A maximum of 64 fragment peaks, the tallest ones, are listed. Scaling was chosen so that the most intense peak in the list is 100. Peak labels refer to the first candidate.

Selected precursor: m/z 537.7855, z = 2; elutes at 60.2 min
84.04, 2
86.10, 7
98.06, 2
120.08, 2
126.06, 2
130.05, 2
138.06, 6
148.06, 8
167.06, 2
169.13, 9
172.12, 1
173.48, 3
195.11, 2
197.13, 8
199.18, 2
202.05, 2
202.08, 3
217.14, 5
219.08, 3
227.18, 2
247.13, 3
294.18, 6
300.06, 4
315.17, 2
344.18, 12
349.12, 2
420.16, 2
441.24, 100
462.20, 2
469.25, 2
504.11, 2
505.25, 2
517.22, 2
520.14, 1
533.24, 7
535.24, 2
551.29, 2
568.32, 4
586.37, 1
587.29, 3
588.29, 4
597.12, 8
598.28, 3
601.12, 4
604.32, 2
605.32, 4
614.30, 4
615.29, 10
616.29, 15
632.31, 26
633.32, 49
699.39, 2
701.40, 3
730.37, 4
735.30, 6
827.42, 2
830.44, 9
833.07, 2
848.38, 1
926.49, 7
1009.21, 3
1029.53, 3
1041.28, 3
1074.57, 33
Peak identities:
imm(E-H2O) 84.04
imm(L/I) 86.10
a_2 217.14
y_5 586.37
y_6 701.40
y_7 830.44
y_8-NH3 926.49
Interpretation: MLEDVQRAL (confidence 0.90)
PTMs: none
Mass error: +2.3 ppm
Explained intensity: 8%
Bonds covered: 3 of 8
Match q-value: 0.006
Source protein: RNA-binding protein 28 (RBM28, Q9NW13)
Species: Homo sapiens

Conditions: Biological source: Homo sapiens. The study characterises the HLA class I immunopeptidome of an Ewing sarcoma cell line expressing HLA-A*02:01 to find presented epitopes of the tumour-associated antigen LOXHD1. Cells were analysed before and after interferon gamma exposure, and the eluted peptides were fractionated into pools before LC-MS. Experimental condition: run type: fraction series; strain: SK-N-MC expressing HLA-A*02:01; material: cells; health: Ewing sarcoma; treatment: untreated; extract: HLA class I peptides (bb7.2 immunoprecipitation); fraction: 9. No protease was added before measurement. Note that the instrument was Orbitrap Fusion.